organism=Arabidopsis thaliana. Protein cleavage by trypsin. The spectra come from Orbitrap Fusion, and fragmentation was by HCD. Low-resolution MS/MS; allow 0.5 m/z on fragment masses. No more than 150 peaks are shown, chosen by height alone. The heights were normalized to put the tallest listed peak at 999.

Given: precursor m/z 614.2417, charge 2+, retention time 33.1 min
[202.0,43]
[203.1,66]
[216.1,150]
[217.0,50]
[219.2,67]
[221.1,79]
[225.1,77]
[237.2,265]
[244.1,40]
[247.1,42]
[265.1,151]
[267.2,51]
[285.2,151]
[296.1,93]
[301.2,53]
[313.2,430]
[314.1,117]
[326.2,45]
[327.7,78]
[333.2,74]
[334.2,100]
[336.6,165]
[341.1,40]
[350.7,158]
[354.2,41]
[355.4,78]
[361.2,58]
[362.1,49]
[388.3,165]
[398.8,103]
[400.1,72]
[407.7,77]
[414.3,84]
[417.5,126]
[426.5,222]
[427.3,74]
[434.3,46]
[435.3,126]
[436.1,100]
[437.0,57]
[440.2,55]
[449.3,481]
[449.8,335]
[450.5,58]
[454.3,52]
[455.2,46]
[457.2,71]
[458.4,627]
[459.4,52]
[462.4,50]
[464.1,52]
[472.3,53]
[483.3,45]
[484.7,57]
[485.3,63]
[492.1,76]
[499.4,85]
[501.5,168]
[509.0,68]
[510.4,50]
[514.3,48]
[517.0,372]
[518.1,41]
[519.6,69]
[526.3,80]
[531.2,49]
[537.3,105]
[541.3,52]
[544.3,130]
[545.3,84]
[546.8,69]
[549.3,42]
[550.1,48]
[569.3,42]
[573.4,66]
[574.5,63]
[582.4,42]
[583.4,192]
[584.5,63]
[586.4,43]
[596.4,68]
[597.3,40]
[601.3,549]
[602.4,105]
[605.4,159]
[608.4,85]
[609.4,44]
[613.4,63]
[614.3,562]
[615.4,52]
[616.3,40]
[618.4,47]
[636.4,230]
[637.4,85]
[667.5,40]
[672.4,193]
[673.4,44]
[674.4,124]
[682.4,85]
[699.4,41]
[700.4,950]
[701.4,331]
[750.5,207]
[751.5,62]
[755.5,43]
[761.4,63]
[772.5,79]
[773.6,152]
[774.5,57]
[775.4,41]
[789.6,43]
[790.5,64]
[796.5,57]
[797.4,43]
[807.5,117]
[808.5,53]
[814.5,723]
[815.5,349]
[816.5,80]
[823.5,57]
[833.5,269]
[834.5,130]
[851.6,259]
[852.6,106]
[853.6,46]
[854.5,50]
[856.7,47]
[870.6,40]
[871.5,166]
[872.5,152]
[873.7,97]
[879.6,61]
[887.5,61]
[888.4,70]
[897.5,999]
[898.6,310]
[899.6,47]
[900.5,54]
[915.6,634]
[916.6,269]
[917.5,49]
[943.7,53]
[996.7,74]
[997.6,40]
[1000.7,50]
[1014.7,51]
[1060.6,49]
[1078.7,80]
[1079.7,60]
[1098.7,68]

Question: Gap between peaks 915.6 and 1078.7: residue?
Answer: The residue mass of tyrosine (Y) is 163.1, which matches the gap of 163.1.

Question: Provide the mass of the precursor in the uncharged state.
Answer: First m/z − 1.00728, then × 2: 1226.469 Da.

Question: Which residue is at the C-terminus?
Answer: It is methionine (M).

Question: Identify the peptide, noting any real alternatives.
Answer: HM[Oxidation]DGSGVNTYM
Confidence: 99%

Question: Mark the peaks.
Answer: 897.5 is b9-H2O | 700.4 is b7 | 814.5 is b8 | 915.6 is b9 | 458.4 is b9^2+ | 601.3 is b6 | 313.2 is y2 | 815.5 is b8 isotope | 701.4 is b7 isotope | 898.6 is b9-H2O isotope | 916.6 is b9 isotope | 583.4 is b6-H2O | 605.4 is parent-H2O^2+ | 285.2 is b2 | 544.3 is b5 | 602.4 is b6 isotope | 682.4 is b7-H2O | 414.3 is y3 | 1078.7 is b10 | 526.3 is b5-H2O | 457.2 is b4 | 584.5 is b6-H2O isotope | 1079.7 is b10 isotope | 267.2 is b2-H2O | 1060.6 is b10-H2O

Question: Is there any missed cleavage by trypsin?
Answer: None present.

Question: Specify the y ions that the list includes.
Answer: y2 and y3.